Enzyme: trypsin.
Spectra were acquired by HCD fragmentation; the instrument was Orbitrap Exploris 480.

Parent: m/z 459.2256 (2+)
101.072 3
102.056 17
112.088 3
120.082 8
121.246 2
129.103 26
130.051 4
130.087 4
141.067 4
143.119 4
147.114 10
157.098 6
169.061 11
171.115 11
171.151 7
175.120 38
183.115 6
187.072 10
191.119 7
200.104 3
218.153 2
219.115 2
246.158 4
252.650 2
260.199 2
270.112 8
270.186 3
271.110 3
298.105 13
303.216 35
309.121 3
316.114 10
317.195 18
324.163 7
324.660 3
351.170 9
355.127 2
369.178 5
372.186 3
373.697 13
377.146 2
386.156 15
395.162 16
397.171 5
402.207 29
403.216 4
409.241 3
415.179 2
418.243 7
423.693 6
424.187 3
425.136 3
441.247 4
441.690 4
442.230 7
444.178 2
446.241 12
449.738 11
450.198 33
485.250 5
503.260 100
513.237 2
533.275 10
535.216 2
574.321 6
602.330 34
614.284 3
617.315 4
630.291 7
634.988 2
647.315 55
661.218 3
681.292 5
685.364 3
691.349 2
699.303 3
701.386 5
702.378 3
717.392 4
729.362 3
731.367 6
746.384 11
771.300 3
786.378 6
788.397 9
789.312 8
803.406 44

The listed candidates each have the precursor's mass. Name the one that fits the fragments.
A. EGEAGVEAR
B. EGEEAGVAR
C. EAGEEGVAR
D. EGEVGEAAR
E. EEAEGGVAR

Choice D (EGEVGEAAR). Matched ions (b and y): 8 for A, 7 for B, 3 for C, 11 for D and 3 for E.

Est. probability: 90%
Peak assignments:
- 503.260: y5
- 175.120: y1
- 602.330: y6
- 317.195: y3
- 102.056: a1
- 298.105: b3-H2O
- 446.241: y4
- 169.061: b2-H2O
- 316.114: b3
- 187.072: b2
- 788.397: y8
- 731.367: y7
- 485.250: y5-H2O
- 397.171: b4-H2O
- 246.158: y2
- 112.088: imm R-NH3
- 415.179: b4